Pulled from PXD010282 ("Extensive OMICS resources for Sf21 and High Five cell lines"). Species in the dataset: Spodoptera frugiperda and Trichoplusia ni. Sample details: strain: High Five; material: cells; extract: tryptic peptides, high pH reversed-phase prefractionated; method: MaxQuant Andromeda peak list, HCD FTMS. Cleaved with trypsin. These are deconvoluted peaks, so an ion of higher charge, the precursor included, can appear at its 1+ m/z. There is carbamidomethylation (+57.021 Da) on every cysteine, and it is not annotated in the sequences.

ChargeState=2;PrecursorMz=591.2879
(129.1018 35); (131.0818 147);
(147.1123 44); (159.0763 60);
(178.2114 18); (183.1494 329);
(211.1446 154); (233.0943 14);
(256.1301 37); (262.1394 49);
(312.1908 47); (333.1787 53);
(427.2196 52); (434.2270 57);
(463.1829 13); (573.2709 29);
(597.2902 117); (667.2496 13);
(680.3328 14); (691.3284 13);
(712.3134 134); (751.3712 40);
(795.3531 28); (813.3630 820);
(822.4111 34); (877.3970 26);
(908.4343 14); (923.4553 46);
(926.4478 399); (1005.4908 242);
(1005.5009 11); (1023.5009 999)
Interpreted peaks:
147.1123,y(1)
262.1394,y(2)
333.1787,y(3)
434.2270,y(4)
597.2902,y(5)
712.3134,y(6)
813.3630,y(7)
926.4478,y(8)
1023.5009,y(9)
159.0763,b(2)
256.1301,b(3)
129.1018,y(1)-H2O
795.3531,y(7)-H2O
908.4343,y(8)-H2O
1005.4908,y(9)-H2O
131.0818,a(2)
183.1494,PL-CO internal
211.1446,PL internal
312.1908,PLT internal
427.2196,PLTD internal
691.3284,PLTDYT internal
Proposed peptide: SAPLTDYTADK - 99%
Mods: none; Elemental formula: C51H80N12O20; Theoretical neutral mass: 1180.5612 Da; Precursor mass error: +0.1 ppm; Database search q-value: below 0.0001; Taxon: Trichoplusia ni; Order taken from the database: S1-A2